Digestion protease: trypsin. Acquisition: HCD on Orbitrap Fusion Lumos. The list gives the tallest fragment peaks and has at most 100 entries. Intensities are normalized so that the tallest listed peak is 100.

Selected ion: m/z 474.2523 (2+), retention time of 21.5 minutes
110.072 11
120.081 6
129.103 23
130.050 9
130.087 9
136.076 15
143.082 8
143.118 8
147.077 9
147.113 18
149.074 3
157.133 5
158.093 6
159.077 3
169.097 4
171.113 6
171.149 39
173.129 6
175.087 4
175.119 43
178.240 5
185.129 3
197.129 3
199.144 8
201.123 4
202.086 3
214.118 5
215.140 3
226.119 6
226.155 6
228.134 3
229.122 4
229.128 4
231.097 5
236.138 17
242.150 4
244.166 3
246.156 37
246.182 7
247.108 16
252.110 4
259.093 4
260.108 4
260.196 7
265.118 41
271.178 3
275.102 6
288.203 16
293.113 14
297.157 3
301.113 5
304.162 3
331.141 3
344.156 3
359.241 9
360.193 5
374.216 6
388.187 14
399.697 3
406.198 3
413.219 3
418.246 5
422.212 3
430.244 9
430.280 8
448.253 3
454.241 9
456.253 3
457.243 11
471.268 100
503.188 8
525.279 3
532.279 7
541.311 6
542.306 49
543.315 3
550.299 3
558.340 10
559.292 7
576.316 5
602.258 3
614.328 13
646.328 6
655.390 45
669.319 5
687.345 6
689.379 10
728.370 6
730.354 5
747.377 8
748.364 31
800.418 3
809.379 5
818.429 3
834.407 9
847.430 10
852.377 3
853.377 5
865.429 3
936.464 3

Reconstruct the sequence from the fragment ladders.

Charge 2+ and m/z 474.2523 put the neutral mass of the precursor at 946.490 Da.

The y-ion series, read from the C-terminus, with a start of 19.018 (water plus a proton):
y1 175.119: +156.101 = R
y2 246.156: +71.037 = A
y3 374.216: +128.060 = Q
y4 471.268: +97.052 = P
y5 542.306: +71.038 = A
y6 655.390: +113.084 = L/I
Interval from the last y ion to the full peptide (MH+): 292.11 = a gap that fits E + Y (order open)

The b series is read from the N-terminus and starts from a proton (1.007):
b2 293.113: +292.106 = a gap that fits E + Y (order open)
b3 406.198: +113.085 = L/I

These steps get as far as [gap 292.106]LAPQAR, leaving the gaps open. L = Leu or Ile.

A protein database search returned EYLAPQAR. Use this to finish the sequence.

292.106 = EY (calculated 292.106)
Peptide mass: 946.487 Da (calculated).

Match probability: 99%
Identified fragments:
136.076,immonium Y
157.133,int LA-28
158.093,y1-17
169.097,int AP
175.119,y1
185.129,int LA
226.119,int PQ
229.128,y2-17
236.138,y4^2+
246.156,y2
265.118,a2
275.102,b2-18
293.113,b2
297.157,int APQ
374.216,y3
388.187,b3-18
406.198,b3
454.241,y4-17
471.268,y4
525.279,y5-17
542.306,y5
655.390,y6
Probable second peptide in the scan: AAAAVVAHNPGGDLR/3 at m/z 473.59, with b2 143.082, b3 214.118, y2 288.203, y6 614.328, y7 728.370, y8 865.429, y9 936.464